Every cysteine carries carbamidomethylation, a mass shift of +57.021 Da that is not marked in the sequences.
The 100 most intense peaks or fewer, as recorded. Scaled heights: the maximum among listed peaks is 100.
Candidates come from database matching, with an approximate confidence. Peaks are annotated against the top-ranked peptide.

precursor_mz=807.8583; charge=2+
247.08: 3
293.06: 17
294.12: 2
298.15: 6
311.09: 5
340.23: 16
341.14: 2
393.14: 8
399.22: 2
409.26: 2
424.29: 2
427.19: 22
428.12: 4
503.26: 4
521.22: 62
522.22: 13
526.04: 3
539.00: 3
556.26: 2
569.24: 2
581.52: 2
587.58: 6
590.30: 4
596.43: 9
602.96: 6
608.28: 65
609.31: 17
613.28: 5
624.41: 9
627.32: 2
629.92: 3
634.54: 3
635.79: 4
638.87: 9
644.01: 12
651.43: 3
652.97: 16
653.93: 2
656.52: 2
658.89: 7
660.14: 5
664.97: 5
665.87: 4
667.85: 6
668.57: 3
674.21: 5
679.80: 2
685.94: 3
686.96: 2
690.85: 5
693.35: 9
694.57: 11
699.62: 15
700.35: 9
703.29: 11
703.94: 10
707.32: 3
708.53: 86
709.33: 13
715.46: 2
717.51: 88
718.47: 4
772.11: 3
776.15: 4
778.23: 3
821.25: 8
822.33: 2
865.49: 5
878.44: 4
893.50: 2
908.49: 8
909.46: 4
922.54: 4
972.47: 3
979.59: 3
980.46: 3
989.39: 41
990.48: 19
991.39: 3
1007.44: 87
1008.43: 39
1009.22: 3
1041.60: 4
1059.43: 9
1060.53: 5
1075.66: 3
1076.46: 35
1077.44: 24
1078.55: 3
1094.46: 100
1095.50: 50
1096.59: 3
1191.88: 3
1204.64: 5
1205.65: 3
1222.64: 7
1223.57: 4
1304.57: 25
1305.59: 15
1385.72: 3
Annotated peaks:
* 311.09 = y2 +EY
* 424.29 = y3 +L
* 521.22 = y4 +P
* 608.28 = y5 +S
* 707.32 = y6 +V
* 922.54 = y8 +QS
* 1059.43 = y9 +H
* 1222.64 = y10 +Y
* 1385.72 = y11 +Y
* 393.14 = b3 +NDY
* 556.26 = b4 +Y
* 821.25 = b6 +HQ
* 908.49 = b7 +S
* 1007.44 = b8 +V
* 1094.46 = b9 +S
* 596.43 = b10^2 +P
* 1304.57 = b11 +L
* 652.97 = b11^2
* 717.51 = b12^2 +E
* 293.06 = y2-H2O
* 503.26 = y4-H2O
* 590.30 = y5-H2O
* 1204.64 = y10-H2O
* 989.39 = b8-H2O
* 1076.46 = b9-H2O
* 693.35 = b5 or y11^2
* 522.22 = y4+i
* 609.31 = y5+i
* 822.33 = b6+i
* 909.46 = b7+i
* 990.48 = b8-H2O+i
* 1008.43 = b8+i
* 1060.53 = y9+i
* 1095.50 = b9+i
* 1205.65 = y10-H2O+i
* 1223.57 = y10+i
* 1305.59 = b11+i
Proposed peptide: NDYYHQSVSPLEY
Reliability: 0.99
PTMs: none; Molecular formula: C73H99N17O25; Theoretical neutral mass: 1613.6998 Da; Bonds covered: 11 of 12; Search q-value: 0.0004; Protein: ribonucleoside-diphosphate reductase (nrdF, Q601P5); Taxon: Mesomycoplasma hyopneumoniae; Observed mass: 1613.702 Da; Specificity: one end was not made by the enzyme; Order not fixed by the main ion series: N1-D2

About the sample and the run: Species listed for the study: Mesomycoplasma hyopneumoniae 232 and Mycoplasma feriruminatoris. The sample: strain: 232; material: cells; medium: Hayflick medium without glucose with 0.5% sodium pyruvate; time: 48 h growth. For digestion, trypsin was used. Instrument and fragmentation method: LTQ Orbitrap Velos, CID. Fragment masses are of low resolution, good to about 0.5 m/z.